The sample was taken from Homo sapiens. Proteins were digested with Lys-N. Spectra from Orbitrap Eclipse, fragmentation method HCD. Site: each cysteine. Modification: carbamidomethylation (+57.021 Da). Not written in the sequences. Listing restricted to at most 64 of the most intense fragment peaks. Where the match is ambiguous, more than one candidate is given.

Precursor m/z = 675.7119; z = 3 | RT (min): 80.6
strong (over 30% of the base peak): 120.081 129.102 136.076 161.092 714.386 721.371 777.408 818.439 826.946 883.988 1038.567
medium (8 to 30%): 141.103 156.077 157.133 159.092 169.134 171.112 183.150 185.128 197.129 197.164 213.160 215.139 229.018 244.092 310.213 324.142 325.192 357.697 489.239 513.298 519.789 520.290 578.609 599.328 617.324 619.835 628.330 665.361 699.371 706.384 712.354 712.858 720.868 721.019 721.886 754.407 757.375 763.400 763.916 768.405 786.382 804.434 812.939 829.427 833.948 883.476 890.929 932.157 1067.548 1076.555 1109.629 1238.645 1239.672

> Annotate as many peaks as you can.
161.092 = y_2 +AA | 159.092 = b_3^2 +KTS | 513.298 = b_5 +PV | 628.330 = b_6 +D | 757.375 = b_7 +E | 599.328 = b_11^2 | 720.868 = b_13^2 +DQ | 777.408 = b_14^2 +L | 826.946 = b_15^2 +V | 883.476 = b_16^2 +L | 712.354 = b_13-NH3^2 | 768.405 = b_14-H2O^2 | 818.439 = b_15-NH3^2 | 712.858 = b_13-NH3^2 isotope

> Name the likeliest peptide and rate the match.
KTSPVDEKALQDQLVLVAA (0.99)
Probably co-isolated: KIWHHTFYNELRVAPEEHPVLLTEAPLNPKANRE/6 at m/z 675.69, with 489.239 = y_4 | 714.386 = y_6 | 1038.567 = y_9 | 1238.645 = y_11